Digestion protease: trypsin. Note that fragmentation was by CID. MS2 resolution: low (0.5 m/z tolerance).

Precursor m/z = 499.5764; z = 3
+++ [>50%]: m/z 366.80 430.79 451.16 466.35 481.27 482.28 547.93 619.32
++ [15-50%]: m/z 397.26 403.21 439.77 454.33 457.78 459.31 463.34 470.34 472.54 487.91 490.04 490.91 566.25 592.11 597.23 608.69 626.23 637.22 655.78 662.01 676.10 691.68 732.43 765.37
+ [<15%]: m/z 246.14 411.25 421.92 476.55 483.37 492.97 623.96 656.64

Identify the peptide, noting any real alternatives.
SSEVYAQLC[Carbamidomethyl]NVAR - high

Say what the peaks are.
y2	246.14
y6^2	366.80
b4	403.21
y7^2	430.79
b8^2	439.77
y4	459.31
y8^2	466.35
y9^2	547.93
b5	566.25
y10^2	597.23
y5	619.32
b11^2	626.23
b6	637.22
y11^2 or b12^2	662.01
y6	732.43
b7	765.37

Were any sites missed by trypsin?
No.